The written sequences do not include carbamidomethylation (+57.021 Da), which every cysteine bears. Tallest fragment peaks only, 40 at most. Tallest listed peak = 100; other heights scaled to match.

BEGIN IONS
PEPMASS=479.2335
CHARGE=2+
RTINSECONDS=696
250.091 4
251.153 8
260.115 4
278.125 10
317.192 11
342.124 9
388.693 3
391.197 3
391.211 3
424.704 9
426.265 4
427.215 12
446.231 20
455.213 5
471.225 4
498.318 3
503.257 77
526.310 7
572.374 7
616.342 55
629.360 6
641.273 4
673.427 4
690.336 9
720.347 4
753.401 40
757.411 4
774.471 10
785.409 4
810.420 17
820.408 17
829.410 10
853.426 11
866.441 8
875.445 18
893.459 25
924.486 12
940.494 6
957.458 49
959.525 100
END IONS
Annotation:
317.192,y3 +AAR
446.231,y4 +E
503.257,y5 +G
616.342,y6 +L
753.401,y7 +H
810.420,y8 +G
342.124,b3 +M(+15.99)GH
455.213,b4 +L
641.273,b6 +GE
278.125,b3-CH4SO
391.211,b4-CH4SO
427.215,a4
957.458,precursor
Top hit: M(+15.99)GHLGEAAR, firm
Modifications: oxidation on M1; Molecular formula: C38H64N14O13S; Precursor error: +2.8 ppm; Bonds covered: 6 of 8; Protein: NAD(P)H-quinone reductase (CCNA_00279, A0A0H3C375); Taxon: Caulobacter vibrioides; Order not fixed by the main ion series: A7-R9

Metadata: The analysed material came from Caulobacter vibrioides NA1000. Experimental condition: strain: NA1000; material: whole cells. Protease used: trypsin. Instrument: timsTOF Pro.